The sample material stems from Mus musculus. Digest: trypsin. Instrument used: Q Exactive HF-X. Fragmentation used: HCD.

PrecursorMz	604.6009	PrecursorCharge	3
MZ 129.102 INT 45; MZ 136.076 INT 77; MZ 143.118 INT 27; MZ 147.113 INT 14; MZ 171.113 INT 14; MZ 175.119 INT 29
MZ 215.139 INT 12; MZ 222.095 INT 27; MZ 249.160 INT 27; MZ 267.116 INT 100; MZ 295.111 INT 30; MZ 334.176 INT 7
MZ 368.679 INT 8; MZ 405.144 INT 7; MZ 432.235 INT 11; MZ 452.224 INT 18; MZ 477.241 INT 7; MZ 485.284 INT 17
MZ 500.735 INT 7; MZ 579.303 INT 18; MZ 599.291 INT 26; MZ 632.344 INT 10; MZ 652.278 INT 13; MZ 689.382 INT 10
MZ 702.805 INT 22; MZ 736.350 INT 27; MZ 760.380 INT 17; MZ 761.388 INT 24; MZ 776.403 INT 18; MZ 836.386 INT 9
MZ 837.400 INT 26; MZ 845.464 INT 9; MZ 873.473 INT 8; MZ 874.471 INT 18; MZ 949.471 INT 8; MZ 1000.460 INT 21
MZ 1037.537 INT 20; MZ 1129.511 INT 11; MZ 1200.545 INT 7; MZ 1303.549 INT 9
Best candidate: MYITCAEYTHFYGGR (high)
PTMs: none
Calculated monoisotopic mass: 1810.7807 Da
Bond coverage: 11 of 14
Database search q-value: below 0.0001
Source protein: RING-type E3 ubiquitin-protein ligase PPIL2 (Ppil2, Q9D787)
Residues: 11-25
Taxon: Mus musculus
Stretches of unproven order: M1-Y2, Y12-G14
Annotated peaks:
y1+ 175.119
y4+ 452.224
y5+ 599.291
y6+ 736.350
y6++ 368.679
y7+ 837.400
y8+ 1000.460
y8++ 500.735
y9+ 1129.511
y10+ 1200.545
y11+ 1303.549
y11++ 652.278
y12++ 702.805
b2+ 295.111
a2+ 267.116
internal-IT 215.139
internal-TCAE 405.144
immonium Y 136.076